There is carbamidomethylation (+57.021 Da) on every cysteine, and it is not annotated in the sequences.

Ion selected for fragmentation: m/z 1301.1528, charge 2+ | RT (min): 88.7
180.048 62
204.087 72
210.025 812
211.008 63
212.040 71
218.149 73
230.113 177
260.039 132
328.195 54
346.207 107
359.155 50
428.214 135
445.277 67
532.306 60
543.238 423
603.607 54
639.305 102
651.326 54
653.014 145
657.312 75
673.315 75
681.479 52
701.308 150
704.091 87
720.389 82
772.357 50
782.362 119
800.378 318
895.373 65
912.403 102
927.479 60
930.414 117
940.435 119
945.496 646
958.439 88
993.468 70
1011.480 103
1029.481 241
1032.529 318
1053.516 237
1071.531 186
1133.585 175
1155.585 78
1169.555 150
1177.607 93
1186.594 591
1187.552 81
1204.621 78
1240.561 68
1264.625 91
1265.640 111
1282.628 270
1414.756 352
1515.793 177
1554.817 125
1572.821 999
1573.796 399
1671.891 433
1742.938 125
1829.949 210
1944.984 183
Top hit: TQPSSGVDSAVGTLPATSPQSTSVQAK (99%)
Mods: none; Mass error: -0.7 ppm; Share of listed intensity explained: 66%; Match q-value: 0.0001; Species: Homo sapiens; Observed mass: 2600.291 Da
Peak assignments: y2 = 218.149, b2 = 230.113, y3-18 = 328.195, y3 = 346.207, int(SGVD) = 359.155, int(PSSGV) = 428.214, y4 = 445.277, y5 = 532.306, int(PSSGVD) = 543.238, b7-18 = 639.305, y13^2 = 651.326, b7 = 657.312, y7 = 720.389, b8 = 772.357, b10-18 = 912.403, y9-18 = 927.479, b10 = 930.414, y9 = 945.496, b11-18 = 1011.480, b11 = 1029.481, y10 = 1032.529, y11 = 1133.585, b13-18 = 1169.555, y25-18^2 = 1177.607, y25^2 = 1186.594, b13 = 1187.552, y12 = 1204.621, b14-18 = 1282.628, y14 = 1414.756, y15 = 1515.793, y16-18 = 1554.817, y16 = 1572.821, y17 = 1671.891, y18 = 1742.938, y19 = 1829.949, y20 = 1944.984

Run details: The study's record names Homo sapiens and Mus musculus. Enzyme used for proteolysis: trypsin. Instrument of acquisition: Q Exactive.